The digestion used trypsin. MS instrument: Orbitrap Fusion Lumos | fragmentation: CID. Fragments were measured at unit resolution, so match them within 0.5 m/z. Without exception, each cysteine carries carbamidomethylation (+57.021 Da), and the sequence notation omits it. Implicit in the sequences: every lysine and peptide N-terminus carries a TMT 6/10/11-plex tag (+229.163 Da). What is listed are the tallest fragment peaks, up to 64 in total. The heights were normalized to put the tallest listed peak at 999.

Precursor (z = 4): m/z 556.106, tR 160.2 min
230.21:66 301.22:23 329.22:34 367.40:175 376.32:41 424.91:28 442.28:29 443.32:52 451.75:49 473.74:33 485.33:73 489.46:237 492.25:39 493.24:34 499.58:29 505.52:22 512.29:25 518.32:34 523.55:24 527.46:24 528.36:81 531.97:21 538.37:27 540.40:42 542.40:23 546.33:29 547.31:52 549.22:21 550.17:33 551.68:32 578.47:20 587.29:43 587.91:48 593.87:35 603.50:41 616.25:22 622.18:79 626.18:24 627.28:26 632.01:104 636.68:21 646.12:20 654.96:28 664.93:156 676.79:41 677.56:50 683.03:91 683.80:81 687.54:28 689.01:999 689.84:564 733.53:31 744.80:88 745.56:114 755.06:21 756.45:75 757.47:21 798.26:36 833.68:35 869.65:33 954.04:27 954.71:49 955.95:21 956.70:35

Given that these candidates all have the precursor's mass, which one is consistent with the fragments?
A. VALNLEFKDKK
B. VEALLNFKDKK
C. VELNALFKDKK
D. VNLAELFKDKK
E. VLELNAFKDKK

The peptide is VNLAELFKDKK (D). Matched b and y ion counts: 16 for A, 16 for B, 15 for C, 21 for D and 16 for E.

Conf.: 0.99
Assigned peaks: y6³⁺ (489.46), y2²⁺ (367.40), y10³⁺ (632.01), b9²⁺ (744.80), a3 (528.36), b5 (756.45), b2 (443.32), y1 (376.32), b1 (329.22), b6 (869.65), b4 (627.28), a1 (301.22), b5+i (757.47)